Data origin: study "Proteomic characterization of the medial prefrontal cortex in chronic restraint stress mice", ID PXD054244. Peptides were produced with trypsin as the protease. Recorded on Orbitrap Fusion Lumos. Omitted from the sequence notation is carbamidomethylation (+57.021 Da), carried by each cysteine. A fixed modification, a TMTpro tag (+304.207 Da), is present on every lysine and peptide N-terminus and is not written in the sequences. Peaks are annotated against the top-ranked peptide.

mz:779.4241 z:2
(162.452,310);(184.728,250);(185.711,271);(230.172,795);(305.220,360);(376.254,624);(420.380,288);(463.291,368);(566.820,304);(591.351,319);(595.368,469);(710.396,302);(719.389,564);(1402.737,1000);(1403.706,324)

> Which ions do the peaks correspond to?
{"376.254": "b1", "463.291": "b2", "591.351": "b3", "595.368": "y3", "710.396": "y4", "719.389": "b4"}

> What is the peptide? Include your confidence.
ASQQEDSGK
ID confidence: very high

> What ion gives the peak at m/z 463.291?
The peak at m/z 463.291 belongs to b2, i.e. the first 2 residues (AS), charge 1+.